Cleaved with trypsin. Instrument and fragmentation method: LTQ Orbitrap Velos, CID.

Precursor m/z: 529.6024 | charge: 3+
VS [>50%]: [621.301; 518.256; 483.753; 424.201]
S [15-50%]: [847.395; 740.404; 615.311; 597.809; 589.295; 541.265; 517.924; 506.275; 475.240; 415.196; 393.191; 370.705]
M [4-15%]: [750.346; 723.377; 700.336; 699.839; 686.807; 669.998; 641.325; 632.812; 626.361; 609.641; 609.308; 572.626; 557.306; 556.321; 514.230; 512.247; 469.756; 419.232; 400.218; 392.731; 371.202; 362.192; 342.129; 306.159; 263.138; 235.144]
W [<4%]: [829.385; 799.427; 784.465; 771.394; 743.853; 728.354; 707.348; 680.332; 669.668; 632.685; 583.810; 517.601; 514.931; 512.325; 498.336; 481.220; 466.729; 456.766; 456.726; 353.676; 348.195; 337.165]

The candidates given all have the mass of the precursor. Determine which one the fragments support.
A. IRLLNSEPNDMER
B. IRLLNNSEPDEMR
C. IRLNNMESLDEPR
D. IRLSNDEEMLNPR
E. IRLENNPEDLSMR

Candidate E: IRLENNPEDLSMR. Ion matches (b and y): 0 for A, 2 for B, 0 for C, 0 for D and 16 for E.

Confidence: 0.99
Fragment assignments:
* 424.201 = y7^2
* 483.753 = b8^2
* 621.301 = y5
* 740.404 = b6
* 393.191 = y3
* 597.809 = b10^2
* 370.705 = b6^2
* 506.275 = y4
* 415.196 = y7-H2O^2
* 589.295 = b10-NH3^2
* 475.240 = b8-NH3^2
* 541.265 = b9^2
* 847.395 = y7
* 362.192 = b6-NH3^2
* 723.377 = b6-NH3
* 306.159 = y2
* 641.325 = b11^2
* 419.232 = b7^2
* 750.346 = y6
* 342.129 = internal PED
* 626.361 = b5
* 632.812 = b11-NH3^2
* 481.220 = y8^2
* 829.385 = y7-H2O
* 728.354 = y12-H2O^2